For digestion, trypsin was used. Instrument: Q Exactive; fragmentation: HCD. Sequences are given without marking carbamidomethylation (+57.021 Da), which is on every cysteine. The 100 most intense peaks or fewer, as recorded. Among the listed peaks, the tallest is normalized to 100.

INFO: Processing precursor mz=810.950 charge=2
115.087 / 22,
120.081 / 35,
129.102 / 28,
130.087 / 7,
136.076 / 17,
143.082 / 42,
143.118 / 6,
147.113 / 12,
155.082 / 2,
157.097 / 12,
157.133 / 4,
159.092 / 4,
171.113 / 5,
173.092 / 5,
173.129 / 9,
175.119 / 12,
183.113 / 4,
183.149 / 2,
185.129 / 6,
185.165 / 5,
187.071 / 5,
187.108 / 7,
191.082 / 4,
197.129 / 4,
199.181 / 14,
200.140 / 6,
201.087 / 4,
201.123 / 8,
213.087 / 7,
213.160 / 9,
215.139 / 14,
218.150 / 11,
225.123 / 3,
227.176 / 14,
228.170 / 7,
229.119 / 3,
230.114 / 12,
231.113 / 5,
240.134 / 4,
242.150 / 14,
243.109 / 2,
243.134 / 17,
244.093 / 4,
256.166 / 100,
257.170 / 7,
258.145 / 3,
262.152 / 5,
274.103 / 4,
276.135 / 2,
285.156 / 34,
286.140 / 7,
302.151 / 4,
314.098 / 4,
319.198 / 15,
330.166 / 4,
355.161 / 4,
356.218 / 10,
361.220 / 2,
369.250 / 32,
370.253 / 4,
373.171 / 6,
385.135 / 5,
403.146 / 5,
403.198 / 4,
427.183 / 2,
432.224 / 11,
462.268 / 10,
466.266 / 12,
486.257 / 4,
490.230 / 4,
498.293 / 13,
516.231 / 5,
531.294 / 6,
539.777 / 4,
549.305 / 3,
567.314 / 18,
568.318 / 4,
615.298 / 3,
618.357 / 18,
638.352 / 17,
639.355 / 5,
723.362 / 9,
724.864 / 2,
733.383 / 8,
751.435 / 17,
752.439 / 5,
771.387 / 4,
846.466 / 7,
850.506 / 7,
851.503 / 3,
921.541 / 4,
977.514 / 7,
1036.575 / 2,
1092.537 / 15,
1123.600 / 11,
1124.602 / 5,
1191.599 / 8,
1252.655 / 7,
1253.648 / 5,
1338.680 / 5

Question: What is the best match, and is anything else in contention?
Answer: {"(+43.01)-VIIESDAVIATFTAK": "90%"}

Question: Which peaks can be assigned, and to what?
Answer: a1 at 115.087, Imm-F at 120.081, y1-H2O at 129.102, y1-NH3 at 130.087, b1 at 143.082, internal AV-CO at 143.118, y1 at 147.113, internal AT-H2O at 155.082, internal IA-CO at 157.133, internal AV at 171.113, internal AT at 173.092, internal IA at 185.129, internal VI-CO at 185.165, internal DA at 187.071, internal II-CO at 199.181, y2-H2O at 200.140, y2-NH3 at 201.123, internal VI at 213.160, internal IE-CO at 215.139, y2 at 218.150, internal IE-H2O at 225.123, internal II at 227.176, a2 at 228.170, internal IE at 243.134, b2 at 256.166, b2 isotope at 257.170, internal SDA at 274.103, internal DAV at 286.140, y3 at 319.198, internal IES at 330.166, internal IIE at 356.218, b3 at 369.250, b3 isotope at 370.253, internal SDAV at 373.171, internal ESDA at 403.146, y4 at 466.266, b4 at 498.293, y5-H2O at 549.305, y5 at 567.314, y5 isotope at 568.318, y6 at 638.352, y6 isotope at 639.355, y7 at 751.435, y7 isotope at 752.439, b7 at 771.387, y8 at 850.506, y8 isotope at 851.503, y9 at 921.541, y10 at 1036.575, y11 at 1123.600, y11 isotope at 1124.602